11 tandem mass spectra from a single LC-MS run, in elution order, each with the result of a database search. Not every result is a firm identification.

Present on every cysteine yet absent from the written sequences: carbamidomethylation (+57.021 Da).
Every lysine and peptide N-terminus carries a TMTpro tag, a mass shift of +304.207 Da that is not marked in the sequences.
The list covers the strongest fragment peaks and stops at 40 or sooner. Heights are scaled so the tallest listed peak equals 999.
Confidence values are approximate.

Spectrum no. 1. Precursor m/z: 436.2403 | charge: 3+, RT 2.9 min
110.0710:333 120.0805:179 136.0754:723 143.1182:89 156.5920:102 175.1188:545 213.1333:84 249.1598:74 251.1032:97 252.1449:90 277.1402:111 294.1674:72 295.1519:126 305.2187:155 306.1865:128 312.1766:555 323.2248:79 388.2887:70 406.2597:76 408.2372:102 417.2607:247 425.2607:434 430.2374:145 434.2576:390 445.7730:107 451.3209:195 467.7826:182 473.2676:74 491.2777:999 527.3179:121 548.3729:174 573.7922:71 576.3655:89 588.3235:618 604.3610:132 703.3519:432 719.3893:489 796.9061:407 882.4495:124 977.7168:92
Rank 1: EGLDYLHR (prob. 99%)
Calculated mass: 1305.7002 Da
Error: -0.9 ppm
Cleavages seen: 7 of 7
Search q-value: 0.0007
Order not shown by the fragments: none
Fragment annotation:
110.0710 333 immonium H
120.0805 179 n/a
136.0754 723 immonium Y
143.1182 89 n/a
156.5920 102 y2++
175.1188 545 y1
213.1333 84 y3++
249.1598 74 n/a
251.1032 97 n/a
252.1449 90 n/a
277.1402 111 n/a
294.1674 72 y2-H2O
295.1519 126 y2-NH3
305.2187 155 n/a
306.1865 128 n/a
312.1766 555 y2
323.2248 79 n/a
388.2887 70 n/a
406.2597 76 a1
408.2372 102 y3-NH3
417.2607 247 n/a
425.2607 434 y3
430.2374 145 p-H2O+++
434.2576 390 b1
445.7730 107 n/a
451.3209 195 n/a
467.7826 182 n/a
473.2676 74 b2-H2O
491.2777 999 b2
527.3179 121 n/a
548.3729 174 n/a
573.7922 71 n/a
576.3655 89 a3
588.3235 618 y4
604.3610 132 b3
703.3519 432 y5
719.3893 489 b4
796.9061 407 n/a
882.4495 124 b5
977.7168 92 n/a

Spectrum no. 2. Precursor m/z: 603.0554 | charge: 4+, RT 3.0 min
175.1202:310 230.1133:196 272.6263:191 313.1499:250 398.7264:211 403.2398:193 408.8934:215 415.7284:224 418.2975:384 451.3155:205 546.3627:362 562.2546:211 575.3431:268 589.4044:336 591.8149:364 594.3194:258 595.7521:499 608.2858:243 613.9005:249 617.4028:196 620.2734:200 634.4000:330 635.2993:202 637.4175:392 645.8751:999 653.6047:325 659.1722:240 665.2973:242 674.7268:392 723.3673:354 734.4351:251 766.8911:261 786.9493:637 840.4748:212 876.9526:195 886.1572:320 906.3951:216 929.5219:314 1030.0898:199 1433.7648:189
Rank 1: IQAAASTPTNATAASDANTGDR as its M+1 isotope (prob. 65%)
Fragment annotation:
175.1202 310 y1
230.1133 196 int. AAS
272.6263 191 y5-H2O++
313.1499 250 int. PTN
398.7264 211 n/a
403.2398 193 n/a
408.8934 215 n/a
415.7284 224 n/a
418.2975 384 b1
451.3155 205 n/a
546.3627 362 b2
562.2546 211 y5
575.3431 268 n/a
589.4044 336 a3
591.8149 364 n/a
594.3194 258 n/a
595.7521 499 n/a
608.2858 243 n/a
613.9005 249 n/a
617.4028 196 b3
620.2734 200 n/a
634.4000 330 n/a
635.2993 202 n/a
637.4175 392 n/a
645.8751 999 n/a
653.6047 325 n/a
659.1722 240 n/a
665.2973 242 n/a
674.7268 392 n/a
723.3673 354 n/a
734.4351 251 n/a
766.8911 261 n/a
786.9493 637 n/a
840.4748 212 n/a
876.9526 195 n/a
886.1572 320 n/a
906.3951 216 y9
929.5219 314 b7-H2O
1030.0898 199 n/a
1433.7648 189 n/a

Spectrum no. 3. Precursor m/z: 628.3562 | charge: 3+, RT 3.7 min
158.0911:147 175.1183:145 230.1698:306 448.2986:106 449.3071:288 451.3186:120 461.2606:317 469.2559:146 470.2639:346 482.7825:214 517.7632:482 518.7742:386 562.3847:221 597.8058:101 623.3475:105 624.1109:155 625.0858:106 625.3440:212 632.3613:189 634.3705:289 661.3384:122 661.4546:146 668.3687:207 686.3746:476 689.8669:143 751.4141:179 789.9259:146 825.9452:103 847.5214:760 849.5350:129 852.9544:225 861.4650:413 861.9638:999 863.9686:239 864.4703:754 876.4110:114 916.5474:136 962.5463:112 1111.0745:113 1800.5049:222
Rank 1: TVEM(ox)RD(-h2o)GEVIK (prob. 90%)
Calculated mass: 1882.0479 Da
Error: -0.6 ppm
Cleavages seen: 5 of 10
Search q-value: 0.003
Order not shown by the fragments: T1-V2, M4-R5, G7-I10
Fragment annotation:
158.0911 147 n/a
175.1183 145 n/a
230.1698 306 n/a
448.2986 106 n/a
449.3071 288 n/a
451.3186 120 y1
461.2606 317 n/a
469.2559 146 b5++
470.2639 346 n/a
482.7825 214 n/a
517.7632 482 b6++
518.7742 386 n/a
562.3847 221 n/a
597.8058 101 n/a
623.3475 105 n/a
624.1109 155 n/a
625.0858 106 n/a
625.3440 212 y8++
632.3613 189 n/a
634.3705 289 b3
661.3384 122 n/a
661.4546 146 n/a
668.3687 207 n/a
686.3746 476 n/a
689.8669 143 y9++
751.4141 179 n/a
789.9259 146 n/a
825.9452 103 n/a
847.5214 760 n/a
849.5350 129 y5
852.9544 225 n/a
861.4650 413 n/a
861.9638 999 n/a
863.9686 239 n/a
864.4703 754 n/a
876.4110 114 n/a
916.5474 136 n/a
962.5463 112 n/a
1111.0745 113 n/a
1800.5049 222 n/a

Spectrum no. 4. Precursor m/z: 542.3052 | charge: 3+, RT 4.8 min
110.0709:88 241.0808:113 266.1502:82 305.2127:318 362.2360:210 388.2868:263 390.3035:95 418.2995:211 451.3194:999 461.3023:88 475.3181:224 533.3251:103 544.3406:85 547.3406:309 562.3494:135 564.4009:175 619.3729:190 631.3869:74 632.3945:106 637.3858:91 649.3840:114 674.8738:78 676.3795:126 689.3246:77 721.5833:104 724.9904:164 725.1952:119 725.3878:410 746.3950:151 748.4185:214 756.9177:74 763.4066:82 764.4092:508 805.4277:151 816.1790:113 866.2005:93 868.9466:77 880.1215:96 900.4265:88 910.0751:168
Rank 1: GLSSDLEGE(-h2o)K (prob. 50%) / GLSSDLE(-h2o)GEK (prob. 35%)
Same sequence; the site is what is uncertain.
Fragment annotation under the best match:
110.0709 88 n/a
241.0808 113 n/a
266.1502 82 n/a
305.2127 318 whole tag
362.2360 210 b1
388.2868 263 n/a
390.3035 95 n/a
418.2995 211 n/a
451.3194 999 y1
461.3023 88 n/a
475.3181 224 b2
533.3251 103 n/a
544.3406 85 b3-H2O
547.3406 309 n/a
562.3494 135 b3
564.4009 175 n/a
619.3729 190 y3
631.3869 74 n/a
632.3945 106 n/a
637.3858 91 n/a
649.3840 114 b4
674.8738 78 n/a
676.3795 126 n/a
689.3246 77 n/a
721.5833 104 n/a
724.9904 164 n/a
725.1952 119 n/a
725.3878 410 n/a
746.3950 151 b5-H2O
748.4185 214 y4
756.9177 74 n/a
763.4066 82 n/a
764.4092 508 b5
805.4277 151 n/a
816.1790 113 n/a
866.2005 93 n/a
868.9466 77 n/a
880.1215 96 n/a
900.4265 88 n/a
910.0751 168 n/a

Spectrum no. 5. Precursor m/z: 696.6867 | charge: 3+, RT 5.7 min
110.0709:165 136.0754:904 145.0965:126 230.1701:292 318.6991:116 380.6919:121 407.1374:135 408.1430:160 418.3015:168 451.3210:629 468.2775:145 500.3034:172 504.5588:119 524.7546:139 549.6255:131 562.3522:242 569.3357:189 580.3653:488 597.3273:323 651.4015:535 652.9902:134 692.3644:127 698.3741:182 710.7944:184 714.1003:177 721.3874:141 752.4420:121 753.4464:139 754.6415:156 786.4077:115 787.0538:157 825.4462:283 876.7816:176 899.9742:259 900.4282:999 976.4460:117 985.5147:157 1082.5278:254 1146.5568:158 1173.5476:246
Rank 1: YETSDLCYTAEK (prob. 99%)
Calculated mass: 2087.0378 Da
Error: +0.2 ppm
Cleavages seen: 9 of 11
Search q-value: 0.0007
Order not shown by the fragments: S4-D5, L6-C7
Fragment annotation:
110.0709 165 n/a
136.0754 904 immonium Y
145.0965 126 n/a
230.1701 292 n/a
318.6991 116 n/a
380.6919 121 n/a
407.1374 135 n/a
408.1430 160 n/a
418.3015 168 n/a
451.3210 629 y1
468.2775 145 b1
500.3034 172 n/a
504.5588 119 n/a
524.7546 139 n/a
549.6255 131 n/a
562.3522 242 y2-H2O
569.3357 189 a2
580.3653 488 y2
597.3273 323 b2
651.4015 535 y3
652.9902 134 n/a
692.3644 127 n/a
698.3741 182 b3
710.7944 184 n/a
714.1003 177 n/a
721.3874 141 n/a
752.4420 121 y4
753.4464 139 n/a
754.6415 156 n/a
786.4077 115 n/a
787.0538 157 n/a
825.4462 283 n/a
876.7816 176 n/a
899.9742 259 n/a
900.4282 999 b5
976.4460 117 n/a
985.5147 157 n/a
1082.5278 254 n/a
1146.5568 158 n/a
1173.5476 246 b7

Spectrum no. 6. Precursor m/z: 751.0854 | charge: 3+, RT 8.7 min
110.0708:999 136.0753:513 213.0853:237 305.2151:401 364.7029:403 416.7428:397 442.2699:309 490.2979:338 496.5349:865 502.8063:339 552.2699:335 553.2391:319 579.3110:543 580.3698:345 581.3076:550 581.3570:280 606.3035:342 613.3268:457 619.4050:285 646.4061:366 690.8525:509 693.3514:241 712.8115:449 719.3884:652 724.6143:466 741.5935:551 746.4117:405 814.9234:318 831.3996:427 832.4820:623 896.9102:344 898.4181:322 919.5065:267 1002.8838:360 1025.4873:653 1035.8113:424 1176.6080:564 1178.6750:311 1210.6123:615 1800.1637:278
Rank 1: DLGELSQ(deam)EAPGLREK (prob. 40%) / DLGELSQEAPGLREK as its M+1 isotope (prob. 15%)
A deamidated peptide is hard to tell from a heavier isotope of the unmodified one.
Fragment annotation under the best match:
110.0708 999 n/a
136.0753 513 n/a
213.0853 237 n/a
305.2151 401 whole tag
364.7029 403 n/a
416.7428 397 n/a
442.2699 309 n/a
490.2979 338 n/a
496.5349 865 n/a
502.8063 339 n/a
552.2699 335 n/a
553.2391 319 n/a
579.3110 543 n/a
580.3698 345 y2
581.3076 550 n/a
581.3570 280 n/a
606.3035 342 n/a
613.3268 457 n/a
619.4050 285 n/a
646.4061 366 n/a
690.8525 509 n/a
693.3514 241 n/a
712.8115 449 n/a
719.3884 652 b4
724.6143 466 n/a
741.5935 551 n/a
746.4117 405 n/a
814.9234 318 n/a
831.3996 427 n/a
832.4820 623 b5
896.9102 344 n/a
898.4181 322 n/a
919.5065 267 b6
1002.8838 360 n/a
1025.4873 653 n/a
1035.8113 424 n/a
1176.6080 564 n/a
1178.6750 311 n/a
1210.6123 615 n/a
1800.1637 278 n/a

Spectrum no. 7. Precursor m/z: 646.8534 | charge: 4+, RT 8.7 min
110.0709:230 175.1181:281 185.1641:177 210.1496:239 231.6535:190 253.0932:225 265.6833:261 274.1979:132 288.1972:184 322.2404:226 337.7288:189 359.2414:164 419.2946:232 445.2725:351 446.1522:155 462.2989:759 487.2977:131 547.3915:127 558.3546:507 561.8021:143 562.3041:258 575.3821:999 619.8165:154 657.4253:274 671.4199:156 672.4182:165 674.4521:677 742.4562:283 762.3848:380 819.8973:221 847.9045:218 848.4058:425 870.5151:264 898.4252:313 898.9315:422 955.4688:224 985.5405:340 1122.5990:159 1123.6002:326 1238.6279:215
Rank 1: RIVITGDGDIDHDQALAQAIR as its M+3 isotope (prob. 90%)
Calculated mass: 2580.3945 Da
Cleavages seen: 10 of 20
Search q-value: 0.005
Order not shown by the fragments: R1-I4, G6-D11, L16-A17, A19-I20
Fragment annotation:
110.0709 230 immonium H
175.1181 281 y1
185.1641 177 n/a
210.1496 239 n/a
231.6535 190 n/a
253.0932 225 n/a
265.6833 261 n/a
274.1979 132 n/a
288.1972 184 n/a
322.2404 226 n/a
337.7288 189 n/a
359.2414 164 y3
419.2946 232 n/a
445.2725 351 n/a
446.1522 155 n/a
462.2989 759 n/a
487.2977 131 y4
547.3915 127 n/a
558.3546 507 n/a
561.8021 143 y10++
562.3041 258 y10++ isotope
575.3821 999 n/a
619.8165 154 n/a
657.4253 274 n/a
671.4199 156 y6
672.4182 165 y6 isotope
674.4521 677 n/a
742.4562 283 y7
762.3848 380 n/a
819.8973 221 n/a
847.9045 218 y16++
848.4058 425 y16++ isotope
870.5151 264 y8
898.4252 313 y17++
898.9315 422 y17++ isotope
955.4688 224 n/a
985.5405 340 y9
1122.5990 159 y10
1123.6002 326 y10 isotope
1238.6279 215 n/a

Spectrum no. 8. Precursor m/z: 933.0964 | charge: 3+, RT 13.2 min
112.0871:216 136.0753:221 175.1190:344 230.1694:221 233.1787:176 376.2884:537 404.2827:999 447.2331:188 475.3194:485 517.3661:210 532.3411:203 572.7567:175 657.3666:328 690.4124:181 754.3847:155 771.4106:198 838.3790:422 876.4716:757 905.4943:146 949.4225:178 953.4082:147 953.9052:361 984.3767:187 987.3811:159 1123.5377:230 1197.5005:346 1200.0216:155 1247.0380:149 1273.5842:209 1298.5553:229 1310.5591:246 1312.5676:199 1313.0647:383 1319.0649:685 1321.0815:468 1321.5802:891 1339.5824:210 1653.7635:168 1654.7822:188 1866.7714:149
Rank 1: VLMEDDDLYSCMVENPISQGR plus a sodium ion in place of a proton (+21.982 Da), site not determined (prob. 40%)
Fragment annotation:
112.0871 216 immonium R-NH3
136.0753 221 immonium Y
175.1190 344 y1
230.1694 221 n/a
233.1787 176 n/a
376.2884 537 a1
404.2827 999 b1
447.2331 188 y4
475.3194 485 n/a
517.3661 210 b2
532.3411 203 n/a
572.7567 175 n/a
657.3666 328 y6
690.4124 181 n/a
754.3847 155 y7-NH3
771.4106 198 y7
838.3790 422 n/a
876.4716 757 n/a
905.4943 146 n/a
949.4225 178 n/a
953.4082 147 y16++
953.9052 361 n/a
984.3767 187 n/a
987.3811 159 n/a
1123.5377 230 n/a
1197.5005 346 y20++
1200.0216 155 n/a
1247.0380 149 n/a
1273.5842 209 n/a
1298.5553 229 n/a
1310.5591 246 n/a
1312.5676 199 n/a
1313.0647 383 n/a
1319.0649 685 n/a
1321.0815 468 n/a
1321.5802 891 n/a
1339.5824 210 n/a
1653.7635 168 y14
1654.7822 188 n/a
1866.7714 149 n/a

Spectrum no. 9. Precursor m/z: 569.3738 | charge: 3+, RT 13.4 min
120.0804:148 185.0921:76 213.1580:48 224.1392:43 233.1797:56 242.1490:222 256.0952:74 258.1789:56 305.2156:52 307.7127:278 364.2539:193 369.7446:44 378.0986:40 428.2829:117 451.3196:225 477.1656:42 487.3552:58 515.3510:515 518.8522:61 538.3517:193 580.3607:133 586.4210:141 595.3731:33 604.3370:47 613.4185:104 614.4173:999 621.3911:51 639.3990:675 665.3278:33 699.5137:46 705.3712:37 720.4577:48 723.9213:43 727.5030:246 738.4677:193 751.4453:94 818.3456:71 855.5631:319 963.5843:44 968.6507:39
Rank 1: PLVLQLVTSK (prob. 99%)
Calculated mass: 1705.0999 Da
Error: -0.2 ppm
Cleavages seen: 8 of 9
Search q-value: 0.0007
Order not shown by the fragments: P1-L2
Fragment annotation:
120.0804 148 n/a
185.0921 76 n/a
213.1580 48 int. LV
224.1392 43 n/a
233.1797 56 n/a
242.1490 222 int. LQ
256.0952 74 n/a
258.1789 56 n/a
305.2156 52 whole tag
307.7127 278 n/a
364.2539 193 n/a
369.7446 44 n/a
378.0986 40 n/a
428.2829 117 n/a
451.3196 225 y1
477.1656 42 n/a
487.3552 58 a2
515.3510 515 b2
518.8522 61 n/a
538.3517 193 y2
580.3607 133 n/a
586.4210 141 a3
595.3731 33 n/a
604.3370 47 n/a
613.4185 104 n/a
614.4173 999 b3
621.3911 51 y3-H2O
639.3990 675 y3
665.3278 33 n/a
699.5137 46 n/a
705.3712 37 n/a
720.4577 48 y4-H2O
723.9213 43 n/a
727.5030 246 b4
738.4677 193 y4
751.4453 94 n/a
818.3456 71 n/a
855.5631 319 b5
963.5843 44 n/a
968.6507 39 b6

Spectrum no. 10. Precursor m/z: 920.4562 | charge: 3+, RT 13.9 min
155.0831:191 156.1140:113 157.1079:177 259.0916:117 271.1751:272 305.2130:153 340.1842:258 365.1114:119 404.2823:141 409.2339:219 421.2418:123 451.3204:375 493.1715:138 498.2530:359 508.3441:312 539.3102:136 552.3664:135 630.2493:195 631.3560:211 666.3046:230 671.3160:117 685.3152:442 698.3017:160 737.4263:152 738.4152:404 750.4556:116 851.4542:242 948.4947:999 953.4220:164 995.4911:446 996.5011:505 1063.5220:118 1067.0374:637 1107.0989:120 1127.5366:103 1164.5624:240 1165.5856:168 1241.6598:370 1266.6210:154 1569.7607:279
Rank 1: GLFDEEMNEILTDPS(-h2o)DDTK (prob. 20%) / GLFDEEMNEILTDPSD(-h2o)DTK (prob. 10%) / GLFDEEMNEILTDPSDD(-h2o)TK (prob. 10%)
Same sequence; the site is what is uncertain.
Fragment annotation under the best match:
155.0831 191 n/a
156.1140 113 n/a
157.1079 177 n/a
259.0916 117 n/a
271.1751 272 n/a
305.2130 153 whole tag
340.1842 258 n/a
365.1114 119 n/a
404.2823 141 n/a
409.2339 219 n/a
421.2418 123 n/a
451.3204 375 y1
493.1715 138 n/a
498.2530 359 n/a
508.3441 312 n/a
539.3102 136 n/a
552.3664 135 y2
630.2493 195 n/a
631.3560 211 n/a
666.3046 230 n/a
671.3160 117 n/a
685.3152 442 n/a
698.3017 160 n/a
737.4263 152 b4
738.4152 404 n/a
750.4556 116 n/a
851.4542 242 y5
948.4947 999 y6
953.4220 164 n/a
995.4911 446 b6
996.5011 505 b6 isotope
1063.5220 118 y7
1067.0374 637 n/a
1107.0989 120 n/a
1127.5366 103 n/a
1164.5624 240 y8
1165.5856 168 n/a
1241.6598 370 n/a
1266.6210 154 n/a
1569.7607 279 n/a

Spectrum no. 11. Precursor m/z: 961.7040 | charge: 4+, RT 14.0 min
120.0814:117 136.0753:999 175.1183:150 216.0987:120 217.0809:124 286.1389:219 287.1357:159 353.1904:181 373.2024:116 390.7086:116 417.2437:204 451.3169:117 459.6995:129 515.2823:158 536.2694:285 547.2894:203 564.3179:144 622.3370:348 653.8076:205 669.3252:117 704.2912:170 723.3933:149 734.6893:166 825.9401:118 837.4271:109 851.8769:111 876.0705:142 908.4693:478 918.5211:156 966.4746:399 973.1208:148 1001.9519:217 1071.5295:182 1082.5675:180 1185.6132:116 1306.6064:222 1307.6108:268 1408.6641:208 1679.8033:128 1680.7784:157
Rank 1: STETGQYLAMDTDGLLYGSQ(deam)TPNEECLFLER (prob. 20%) / STETGQYLAMDTDGLLYGSQTPNEECLFLER as its M+1 isotope (prob. 20%) / STETGQYLAMDTDGLLYGSQTPN(deam)EECLFLER (prob. 10%)
Fragment annotation under the best match:
120.0814 117 immonium F
136.0753 999 immonium Y
175.1183 150 y1
216.0987 120 n/a
217.0809 124 int. DT
286.1389 219 int. DGL
287.1357 159 y2-NH3
353.1904 181 n/a
373.2024 116 n/a
390.7086 116 n/a
417.2437 204 y3
451.3169 117 n/a
459.6995 129 n/a
515.2823 158 n/a
536.2694 285 n/a
547.2894 203 y4-NH3
564.3179 144 y4
622.3370 348 b3
653.8076 205 y10++
669.3252 117 n/a
704.2912 170 n/a
723.3933 149 b4
734.6893 166 n/a
825.9401 118 n/a
837.4271 109 y6
851.8769 111 n/a
876.0705 142 n/a
908.4693 478 b6
918.5211 156 n/a
966.4746 399 y7
973.1208 148 n/a
1001.9519 217 n/a
1071.5295 182 b7
1082.5675 180 n/a
1185.6132 116 n/a
1306.6064 222 y10
1307.6108 268 y10 isotope
1408.6641 208 n/a
1679.8033 128 n/a
1680.7784 157 y14

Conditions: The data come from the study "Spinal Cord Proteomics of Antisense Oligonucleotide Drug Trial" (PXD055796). Taxon: Homo sapiens. Recorded for this sample: run type: fraction series; material: spinal cord tissue; extract: high-pH reversed-phase peptide fraction; fraction: 60. The peptides result from digestion with trypsin. Instrument and fragmentation method: Orbitrap Astral, HCD.